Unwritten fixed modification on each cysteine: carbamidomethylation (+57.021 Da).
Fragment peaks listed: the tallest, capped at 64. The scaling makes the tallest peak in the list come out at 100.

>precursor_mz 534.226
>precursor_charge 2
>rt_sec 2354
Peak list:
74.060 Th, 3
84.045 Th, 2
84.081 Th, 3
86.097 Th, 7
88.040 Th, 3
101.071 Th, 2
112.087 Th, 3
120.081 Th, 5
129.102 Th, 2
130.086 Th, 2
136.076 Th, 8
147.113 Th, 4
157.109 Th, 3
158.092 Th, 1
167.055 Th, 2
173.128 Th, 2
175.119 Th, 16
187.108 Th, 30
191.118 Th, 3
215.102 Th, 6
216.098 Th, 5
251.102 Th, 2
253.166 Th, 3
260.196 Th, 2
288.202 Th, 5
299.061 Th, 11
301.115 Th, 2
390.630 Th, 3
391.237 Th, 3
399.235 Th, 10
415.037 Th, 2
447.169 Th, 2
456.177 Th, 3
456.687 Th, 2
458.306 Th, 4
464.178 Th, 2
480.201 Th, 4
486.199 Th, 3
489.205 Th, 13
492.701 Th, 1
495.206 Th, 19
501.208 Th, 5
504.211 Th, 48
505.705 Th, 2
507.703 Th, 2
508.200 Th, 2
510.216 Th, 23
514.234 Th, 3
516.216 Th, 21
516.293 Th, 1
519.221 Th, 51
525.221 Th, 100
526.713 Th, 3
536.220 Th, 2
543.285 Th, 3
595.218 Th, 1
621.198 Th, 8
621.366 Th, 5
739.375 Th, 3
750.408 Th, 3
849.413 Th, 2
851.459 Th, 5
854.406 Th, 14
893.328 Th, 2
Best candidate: unassigned
Precursor neutral mass: 1066.437 Da

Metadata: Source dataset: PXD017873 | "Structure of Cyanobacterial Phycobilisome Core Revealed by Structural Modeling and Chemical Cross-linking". organism=Synechocystis sp. PCC 6803 substr. GT-S. Conditions of this sample: treatment: BS3 chemical cross-linking. Proteolysis: trypsin. The measurements were made on Q Exactive HF.